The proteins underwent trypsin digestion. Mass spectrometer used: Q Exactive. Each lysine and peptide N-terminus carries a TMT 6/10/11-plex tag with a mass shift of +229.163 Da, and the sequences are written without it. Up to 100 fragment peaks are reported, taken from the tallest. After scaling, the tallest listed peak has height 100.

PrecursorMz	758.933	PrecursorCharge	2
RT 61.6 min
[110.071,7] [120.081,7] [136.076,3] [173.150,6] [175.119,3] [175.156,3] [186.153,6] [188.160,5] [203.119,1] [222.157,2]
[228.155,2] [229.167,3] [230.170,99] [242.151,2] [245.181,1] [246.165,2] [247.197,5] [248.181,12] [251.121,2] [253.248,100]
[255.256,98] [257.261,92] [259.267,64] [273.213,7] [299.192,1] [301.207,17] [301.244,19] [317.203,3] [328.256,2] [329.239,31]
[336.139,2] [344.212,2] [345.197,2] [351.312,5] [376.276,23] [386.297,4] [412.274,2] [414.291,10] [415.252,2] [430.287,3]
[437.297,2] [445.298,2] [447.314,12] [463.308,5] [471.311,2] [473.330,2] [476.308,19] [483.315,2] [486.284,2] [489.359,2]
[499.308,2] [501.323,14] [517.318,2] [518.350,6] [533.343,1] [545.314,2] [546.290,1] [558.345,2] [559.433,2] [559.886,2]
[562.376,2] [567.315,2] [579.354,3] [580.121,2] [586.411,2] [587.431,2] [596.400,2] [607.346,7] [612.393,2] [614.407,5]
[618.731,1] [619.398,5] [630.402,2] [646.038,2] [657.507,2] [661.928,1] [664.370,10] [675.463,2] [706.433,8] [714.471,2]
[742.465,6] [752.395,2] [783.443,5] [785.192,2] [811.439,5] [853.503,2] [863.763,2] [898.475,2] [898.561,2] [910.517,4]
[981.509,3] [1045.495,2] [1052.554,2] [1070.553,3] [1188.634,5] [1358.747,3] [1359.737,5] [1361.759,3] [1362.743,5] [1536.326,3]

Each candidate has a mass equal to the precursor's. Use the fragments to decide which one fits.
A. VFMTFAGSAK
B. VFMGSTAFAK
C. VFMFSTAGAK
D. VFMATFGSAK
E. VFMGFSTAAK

It is E, VFMGFSTAAK. For the b and y ions, the match counts are 8 for A, 10 for B, 8 for C, 8 for D and 15 for E.

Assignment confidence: secure
Labelled peaks:
  120.081 immonium F
  230.170 tag ion
  301.244 a1
  329.239 b1
  336.139 FMG internal
  376.276 y1
  430.287 y2-NH3
  447.314 y2
  476.308 b2
  501.323 y3-NH3
  518.350 y3
  579.354 a3
  607.346 b3
  619.398 y4
  664.370 b4
  706.433 y5
  783.443 a5
  811.439 b5
  853.503 y6
  898.475 b6
  910.517 y7
  981.509 b7-H2O
  1052.554 b8-H2O
  1070.553 b8
  1188.634 y9